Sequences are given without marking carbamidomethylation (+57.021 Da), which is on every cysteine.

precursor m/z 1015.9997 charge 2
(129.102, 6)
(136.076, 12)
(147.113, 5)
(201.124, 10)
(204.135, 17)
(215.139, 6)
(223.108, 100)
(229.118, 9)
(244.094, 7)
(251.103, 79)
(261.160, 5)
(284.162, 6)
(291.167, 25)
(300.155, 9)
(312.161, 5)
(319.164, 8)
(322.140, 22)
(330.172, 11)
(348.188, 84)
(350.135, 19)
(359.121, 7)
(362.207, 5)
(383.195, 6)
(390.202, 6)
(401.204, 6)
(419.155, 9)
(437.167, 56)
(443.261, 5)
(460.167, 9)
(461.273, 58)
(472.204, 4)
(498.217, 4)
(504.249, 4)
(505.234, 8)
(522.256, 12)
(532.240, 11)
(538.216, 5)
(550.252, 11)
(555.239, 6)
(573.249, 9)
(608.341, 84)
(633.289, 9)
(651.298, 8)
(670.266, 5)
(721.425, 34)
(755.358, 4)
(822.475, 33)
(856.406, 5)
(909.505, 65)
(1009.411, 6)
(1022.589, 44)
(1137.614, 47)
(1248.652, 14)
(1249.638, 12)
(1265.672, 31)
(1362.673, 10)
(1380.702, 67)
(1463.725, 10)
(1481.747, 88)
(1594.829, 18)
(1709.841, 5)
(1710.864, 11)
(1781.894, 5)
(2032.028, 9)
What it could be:
  SYADLTDQDLSTLFLGSGK | very strong
Mods: none | Formula: C89H139N21O33 | Mass error: +0.2 ppm | Explained intensity: 89% | Cleavages seen: 17 of 18 | Measured neutral mass: 2029.985 Da | Stretches of unproven order: S1-Y2
Assigned peaks:
(129.102, 6) [y1-H2O]
(136.076, 12) [imm(Y)]
(147.113, 5) [y1]
(201.124, 10) [internal-LS]
(204.135, 17) [y2]
(215.139, 6) [internal-LT]
(223.108, 100) [a2]
(229.118, 9) [internal-DL]
(244.094, 7) [internal-DQ]
(251.103, 79) [b2]
(261.160, 5) [internal-LF]
(284.162, 6) [none]
(291.167, 25) [y3]
(300.155, 9) [internal-ADL]
(312.161, 5) [none]
(319.164, 8) [none]
(322.140, 22) [b3]
(330.172, 11) [none]
(348.188, 84) [y4]
(350.135, 19) [internal-YAD]
(359.121, 7) [internal-DQD]
(362.207, 5) [internal-TLF]
(383.195, 6) [none]
(390.202, 6) [none]
(401.204, 6) [internal-ADLT]
(419.155, 9) [b4-H2O]
(437.167, 56) [b4]
(443.261, 5) [y5-H2O]
(460.167, 9) [internal-TDQD]
(461.273, 58) [y5]
(472.204, 4) [internal-DQDL]
(498.217, 4) [none]
(504.249, 4) [none]
(505.234, 8) [none]
(522.256, 12) [a5]
(532.240, 11) [b5-H2O]
(538.216, 5) [none]
(550.252, 11) [b5]
(555.239, 6) [none]
(573.249, 9) [none]
(608.341, 84) [y6]
(633.289, 9) [b6-H2O]
(651.298, 8) [b6]
(670.266, 5) [none]
(721.425, 34) [y7]
(755.358, 4) [none]
(822.475, 33) [y8]
(856.406, 5) [none]
(909.505, 65) [y9]
(1009.411, 6) [b9]
(1022.589, 44) [y10]
(1137.614, 47) [y11]
(1248.652, 14) [y12-NH3]
(1249.638, 12) [none]
(1265.672, 31) [y12]
(1362.673, 10) [none]
(1380.702, 67) [y13]
(1463.725, 10) [y14-H2O]
(1481.747, 88) [y14]
(1594.829, 18) [y15]
(1709.841, 5) [none]
(1710.864, 11) [none]
(1781.894, 5) [none]
(2032.028, 9) [none]

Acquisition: Species listed for the study: Spodoptera frugiperda and Trichoplusia ni. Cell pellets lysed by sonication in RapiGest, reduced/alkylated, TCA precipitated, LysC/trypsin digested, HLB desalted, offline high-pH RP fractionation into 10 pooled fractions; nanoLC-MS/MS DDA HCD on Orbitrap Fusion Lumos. The digestion used trypsin. Note that fragments of known charge are reported as if singly charged.